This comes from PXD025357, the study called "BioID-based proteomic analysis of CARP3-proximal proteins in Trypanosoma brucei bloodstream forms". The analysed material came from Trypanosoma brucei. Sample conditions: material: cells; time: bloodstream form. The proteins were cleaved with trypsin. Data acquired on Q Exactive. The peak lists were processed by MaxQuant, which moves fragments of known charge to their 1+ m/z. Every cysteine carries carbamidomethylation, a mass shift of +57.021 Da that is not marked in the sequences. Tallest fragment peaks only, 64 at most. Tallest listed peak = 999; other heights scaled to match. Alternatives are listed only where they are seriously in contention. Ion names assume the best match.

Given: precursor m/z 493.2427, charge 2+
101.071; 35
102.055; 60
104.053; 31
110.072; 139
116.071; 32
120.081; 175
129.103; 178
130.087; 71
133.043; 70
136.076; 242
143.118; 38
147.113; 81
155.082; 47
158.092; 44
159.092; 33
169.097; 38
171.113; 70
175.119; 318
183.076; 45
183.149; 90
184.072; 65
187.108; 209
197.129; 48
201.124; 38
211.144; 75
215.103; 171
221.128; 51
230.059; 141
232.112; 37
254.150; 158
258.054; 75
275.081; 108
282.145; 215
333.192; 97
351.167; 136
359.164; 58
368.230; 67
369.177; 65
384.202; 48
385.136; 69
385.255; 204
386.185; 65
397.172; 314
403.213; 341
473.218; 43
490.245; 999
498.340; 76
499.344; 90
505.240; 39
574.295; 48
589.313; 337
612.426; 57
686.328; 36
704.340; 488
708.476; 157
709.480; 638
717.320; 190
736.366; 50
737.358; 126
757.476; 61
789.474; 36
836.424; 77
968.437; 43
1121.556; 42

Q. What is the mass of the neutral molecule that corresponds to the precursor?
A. The value is 984.471 Da, the product of (m/z − 1.00728) and 2.

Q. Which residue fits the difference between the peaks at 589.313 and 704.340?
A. The separation is 115.027, consistent with aspartate (D) at residue mass 115.027.

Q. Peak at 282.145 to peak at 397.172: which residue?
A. Between the peaks lies a gap of 115.027, matching aspartate (D), for which the residue mass is 115.027.

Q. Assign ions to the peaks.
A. immonium Q (101.071), immonium M (104.053), int(AV-CO) (143.118), a2 (155.082), y1-NH3 (158.092), int(VS-H2O) (169.097), int(AV) (171.113), y1 (175.119), b2 (183.076), int(VS) (187.108), int(VD) (215.103), a3 (254.150), b3 (282.145), a4 (369.177), y3-NH3 (386.185), b4 (397.172), y3 (403.213), y4-NH3 (473.218), y4 (490.245), y5 (589.313), y6-H2O (686.328), y6 (704.340)

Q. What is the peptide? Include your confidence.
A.
1. (-17.03)-QAVDVSPMR - 99%

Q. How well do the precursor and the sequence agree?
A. The expected m/z is 493.2422, making the error +1.0 ppm.

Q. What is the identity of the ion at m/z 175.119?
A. The peak at m/z 175.119 belongs to y1, i.e. the last residue (R), charge 1+.

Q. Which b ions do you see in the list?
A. b2, b3 and b4.

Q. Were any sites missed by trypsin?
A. None present.